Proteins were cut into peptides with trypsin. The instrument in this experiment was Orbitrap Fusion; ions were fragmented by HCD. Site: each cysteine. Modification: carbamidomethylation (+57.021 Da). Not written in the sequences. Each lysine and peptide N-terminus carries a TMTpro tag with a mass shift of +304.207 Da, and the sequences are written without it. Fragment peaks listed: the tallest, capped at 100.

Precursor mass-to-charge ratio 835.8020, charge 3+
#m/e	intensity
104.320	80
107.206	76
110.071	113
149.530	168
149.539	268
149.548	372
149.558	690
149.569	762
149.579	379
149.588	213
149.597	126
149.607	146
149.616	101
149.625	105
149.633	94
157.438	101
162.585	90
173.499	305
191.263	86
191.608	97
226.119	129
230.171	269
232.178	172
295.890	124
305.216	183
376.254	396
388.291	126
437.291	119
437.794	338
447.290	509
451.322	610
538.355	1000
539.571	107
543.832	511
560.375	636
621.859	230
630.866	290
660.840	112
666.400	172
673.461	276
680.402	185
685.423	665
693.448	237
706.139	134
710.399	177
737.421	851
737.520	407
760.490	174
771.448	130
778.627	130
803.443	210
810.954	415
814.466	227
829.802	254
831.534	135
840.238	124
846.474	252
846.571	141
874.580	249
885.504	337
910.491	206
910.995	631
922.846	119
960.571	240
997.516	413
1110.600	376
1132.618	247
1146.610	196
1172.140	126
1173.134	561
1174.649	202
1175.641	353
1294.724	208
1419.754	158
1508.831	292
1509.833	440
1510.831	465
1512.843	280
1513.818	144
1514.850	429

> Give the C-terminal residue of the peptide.
K, that is, lysine.

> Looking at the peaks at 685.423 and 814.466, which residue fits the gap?
The gap amounts to 129.043; the matching residue is glutamate (E) at residue mass 129.043.

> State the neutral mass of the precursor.
Computed: 2504.384 Da. Method: (m/z − 1.00728) × 3.

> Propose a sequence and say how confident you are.
KHPDSSVNFAEFSK (99%)

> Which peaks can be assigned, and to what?
* 110.071 = imm H
* 305.216 = cleaved tag
* 437.794 = b2++
* 451.322 = y1
* 538.355 = y2
* 543.832 = b4++
* 621.859 = b6-H2O++
* 630.866 = b6++
* 680.402 = b7++
* 685.423 = y3
* 737.421 = b8++
* 737.520 = b1
* 810.954 = b9++
* 814.466 = y4
* 829.802 = precursor-H2O+++
* 846.474 = b10++
* 874.580 = b2
* 885.504 = y5
* 910.995 = b11++
* 1146.610 = y7
* 1419.754 = y10
Another precursor seems to contribute: AAIISAEGDSK, charge 2, m/z 835.48; its peaks: b2 447.290, b3 560.375, b4 673.461, y4 710.399, b5 760.490, b6 831.534, b7 960.571, y7 997.516, y8 1110.600, b9 1132.618, y10 1294.724